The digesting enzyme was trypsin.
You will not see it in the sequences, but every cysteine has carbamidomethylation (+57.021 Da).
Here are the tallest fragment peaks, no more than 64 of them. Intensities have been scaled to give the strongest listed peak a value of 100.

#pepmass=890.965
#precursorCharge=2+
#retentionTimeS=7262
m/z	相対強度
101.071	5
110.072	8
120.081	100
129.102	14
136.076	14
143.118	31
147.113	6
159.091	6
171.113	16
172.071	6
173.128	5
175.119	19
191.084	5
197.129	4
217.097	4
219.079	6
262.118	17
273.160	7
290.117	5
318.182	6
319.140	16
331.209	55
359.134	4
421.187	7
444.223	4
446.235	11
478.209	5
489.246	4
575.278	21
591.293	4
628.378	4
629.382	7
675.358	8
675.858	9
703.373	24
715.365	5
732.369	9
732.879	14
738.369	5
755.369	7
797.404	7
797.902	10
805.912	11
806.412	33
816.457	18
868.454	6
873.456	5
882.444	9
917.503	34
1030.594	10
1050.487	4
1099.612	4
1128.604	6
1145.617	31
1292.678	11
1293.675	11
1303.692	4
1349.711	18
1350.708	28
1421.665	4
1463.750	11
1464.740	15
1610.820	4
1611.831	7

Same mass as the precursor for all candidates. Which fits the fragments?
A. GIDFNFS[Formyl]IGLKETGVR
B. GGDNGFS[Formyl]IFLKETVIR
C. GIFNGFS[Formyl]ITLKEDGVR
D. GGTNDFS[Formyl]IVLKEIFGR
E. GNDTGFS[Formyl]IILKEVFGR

Choose C, GIFNGFS[Formyl]ITLKEDGVR. Matched b and y ions stand at 5 for A, 1 for B, 18 for C, 1 for D and 2 for E.

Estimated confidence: fairly confident
Peak identities: y1 = 175.119, y3 = 331.209, y4 = 446.235, y5 = 575.278, y6 = 703.373, y7 = 816.457, y8 = 917.503, y9 = 1030.594, y10 = 1145.617, y11 = 1292.678, y12 = 1349.711, y12++ = 675.358, y13 = 1463.750, y14 = 1610.820, y14++ = 805.912, b2 = 171.113, b3 = 318.182, b5 = 489.246, y14-NH3++ = 797.404, a2 = 143.118, p-NH3++ = 882.444, internal NG = 172.071, internal FN = 262.118, internal FNG = 319.140, imm. F = 120.081, y12++ 13C = 675.858, y14-NH3++ 13C = 797.902, y11 13C = 1293.675, y12 13C = 1350.708, y14 13C = 1611.831